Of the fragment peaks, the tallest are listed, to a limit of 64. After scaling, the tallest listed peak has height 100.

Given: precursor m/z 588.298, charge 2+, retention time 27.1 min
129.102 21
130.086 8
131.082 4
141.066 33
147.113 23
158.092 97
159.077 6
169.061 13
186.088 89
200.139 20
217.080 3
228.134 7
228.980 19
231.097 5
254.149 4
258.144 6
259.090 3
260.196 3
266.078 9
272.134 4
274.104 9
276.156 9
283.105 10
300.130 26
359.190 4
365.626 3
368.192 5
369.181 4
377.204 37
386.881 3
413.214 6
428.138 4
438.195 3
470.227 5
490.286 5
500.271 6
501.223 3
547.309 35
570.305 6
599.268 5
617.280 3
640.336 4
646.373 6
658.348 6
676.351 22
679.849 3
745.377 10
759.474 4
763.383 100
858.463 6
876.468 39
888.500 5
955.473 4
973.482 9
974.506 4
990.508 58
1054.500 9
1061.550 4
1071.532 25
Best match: NANLSEGLTEK (0.99)
PTMs: none; Molecular formula: C48H82N14O20; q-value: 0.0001; Residues the ladder does not order: none
Fragment annotation:
129.102 21 y1-H2O+
130.086 8 y1-NH3+
131.082 4 n/a
141.066 33 n/a
147.113 23 y1+
158.092 97 a2+
159.077 6 n/a
169.061 13 b2-NH3+
186.088 89 b2+
200.139 20 internal-NL-CO
217.080 3 internal-SE
228.134 7 internal-NL
228.980 19 n/a
231.097 5 internal-TE
254.149 4 n/a
258.144 6 y2-H2O+
259.090 3 n/a
260.196 3 n/a
266.078 9 n/a
272.134 4 a3+
274.104 9 internal-SEG
276.156 9 y2+
283.105 10 b3-NH3+
300.130 26 b3+
359.190 4 y3-H2O+
365.626 3 n/a
368.192 5 n/a
369.181 4 n/a
377.204 37 y3+
386.881 3 n/a
413.214 6 b4+
428.138 4 n/a
438.195 3 n/a
470.227 5 n/a
490.286 5 y4+
500.271 6 n/a
501.223 3 n/a
547.309 35 y5+
570.305 6 n/a
599.268 5 n/a
617.280 3 n/a
640.336 4 n/a
646.373 6 n/a
658.348 6 n/a
676.351 22 y6+
679.849 3 n/a
745.377 10 y7-H2O+
759.474 4 n/a
763.383 100 y7+
858.463 6 y8-H2O+
876.468 39 y8+
888.500 5 n/a
955.473 4 n/a
973.482 9 y9-NH3+
974.506 4 n/a
990.508 58 y9+
1054.500 9 n/a
1061.550 4 y10+
1071.532 25 n/a

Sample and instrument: Recorded for this sample: organism: Metallosphaera javensis; material: whole cells; treatment: none (host monoculture). The protease here was trypsin. Measured on Orbitrap Exploris 480 (HCD).